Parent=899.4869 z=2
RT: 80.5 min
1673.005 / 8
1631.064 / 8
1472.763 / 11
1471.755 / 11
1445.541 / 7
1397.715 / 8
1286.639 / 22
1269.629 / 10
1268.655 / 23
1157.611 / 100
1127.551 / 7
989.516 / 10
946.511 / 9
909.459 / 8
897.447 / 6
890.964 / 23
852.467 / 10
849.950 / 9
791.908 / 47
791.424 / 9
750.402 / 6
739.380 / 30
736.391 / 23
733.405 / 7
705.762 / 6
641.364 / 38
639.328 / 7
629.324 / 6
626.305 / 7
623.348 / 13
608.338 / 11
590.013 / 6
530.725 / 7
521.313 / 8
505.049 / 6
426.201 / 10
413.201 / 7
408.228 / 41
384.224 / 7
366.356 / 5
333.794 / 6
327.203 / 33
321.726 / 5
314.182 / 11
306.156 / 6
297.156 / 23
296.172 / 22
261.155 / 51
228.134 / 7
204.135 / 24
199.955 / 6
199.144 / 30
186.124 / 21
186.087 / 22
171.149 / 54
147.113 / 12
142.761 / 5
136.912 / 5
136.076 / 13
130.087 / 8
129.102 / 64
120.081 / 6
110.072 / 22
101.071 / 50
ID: VVQGKEPAHLMSLFGGK
Estimated confidence: almost certain, 99%
Alternatives: nothing close
PTMs: none; Formula: C81H132N22O22S; Calculated mass: 1796.9607 Da; Matched intensity: 82%; Bonds covered: 15 of 16; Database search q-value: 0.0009; Residues the ladder does not order: P7-A8
Matched peaks:
  147.11 y1
  204.14 y2
  261.16 y3
  408.23 y4
  521.31 y5
  608.34 y6
  739.38 y7
  852.47 y8
  989.52 y9
  1157.61 y11
  1286.64 y12
  1471.76 y14
  736.39 y14^2+
  849.95 y16^2+
  199.14 b2
  327.20 b3
  384.22 b4
  641.36 b6
  946.51 b9
  639.33 b12^2+
  129.10 y1-H2O
  130.09 y1-NH3
  186.12 y2-H2O
  1268.66 y12-H2O
  1269.63 y12-NH3
  1397.72 y13-NH3
  791.42 y15-H2O^2+
  791.91 y15-NH3^2+
  623.35 b6-H2O
  171.15 a2
  890.96 prec-NH3^2+
  186.09 int(QG)
  228.13 int(VQ)
  306.16 int(PAH)
  314.18 int(QGK)
  101.07 imm(Q)
  110.07 imm(H)
  120.08 imm(F)
  1472.76 y14 iso1

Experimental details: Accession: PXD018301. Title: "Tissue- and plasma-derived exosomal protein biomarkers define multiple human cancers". Species in the dataset: Homo sapiens and Mus musculus. The sample: material: exosomes from cell culture supernatant; extract: sequential ultracentrifugation, tryptic digest. The peptides come from proteins digested with trypsin. MS/MS fragmentation: HCD.